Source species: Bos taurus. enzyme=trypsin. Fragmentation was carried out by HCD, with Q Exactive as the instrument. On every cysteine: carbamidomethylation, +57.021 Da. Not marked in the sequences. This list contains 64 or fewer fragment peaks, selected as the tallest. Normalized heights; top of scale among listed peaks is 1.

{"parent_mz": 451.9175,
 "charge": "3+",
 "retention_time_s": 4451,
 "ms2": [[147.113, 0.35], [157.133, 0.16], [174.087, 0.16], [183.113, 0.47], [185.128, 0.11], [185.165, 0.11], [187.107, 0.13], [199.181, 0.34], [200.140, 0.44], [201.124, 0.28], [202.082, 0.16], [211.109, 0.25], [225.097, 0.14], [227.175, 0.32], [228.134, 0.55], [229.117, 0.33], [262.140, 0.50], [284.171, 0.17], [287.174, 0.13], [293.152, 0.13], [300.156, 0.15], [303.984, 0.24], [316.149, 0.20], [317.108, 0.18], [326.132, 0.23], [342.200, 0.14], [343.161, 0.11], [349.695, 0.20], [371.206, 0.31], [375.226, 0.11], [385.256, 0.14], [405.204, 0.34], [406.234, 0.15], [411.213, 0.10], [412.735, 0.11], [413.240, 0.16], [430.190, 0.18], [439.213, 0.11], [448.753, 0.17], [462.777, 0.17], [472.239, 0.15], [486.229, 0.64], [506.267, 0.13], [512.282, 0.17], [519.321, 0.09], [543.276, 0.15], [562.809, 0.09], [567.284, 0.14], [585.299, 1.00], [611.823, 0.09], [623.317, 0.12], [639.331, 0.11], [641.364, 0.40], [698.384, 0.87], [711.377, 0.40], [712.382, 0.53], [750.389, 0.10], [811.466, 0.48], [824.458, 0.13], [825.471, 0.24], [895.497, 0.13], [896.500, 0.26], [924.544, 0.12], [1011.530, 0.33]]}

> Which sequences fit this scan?
NSDLLLLVDSHK
Confidence: 0.99

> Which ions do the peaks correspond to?
585.299: y5; 698.384: y6; 486.229: y4; 811.466: y7; 147.113: y1; 371.206: y3; 316.149: internal SDL; 349.695: y6^2; 430.190: b4; 317.108: b3; 284.171: y2; 462.777: y8^2; 174.087: a2; 202.082: b2; 543.276: b5; 406.234: y7^2; 342.200: internal DLL; 567.284: y5-H2O; 293.152: y5^2; 924.544: y8; 639.331: b6-NH3; 519.321: y9^2
Looks chimeric with: LNLDALAQHLDK, 3+, precursor 450.92. Ions: 228.134: b2; 262.140: y2; 375.226: y3; 512.282: y4; 711.377: y6; 824.458: y7; 895.497: y8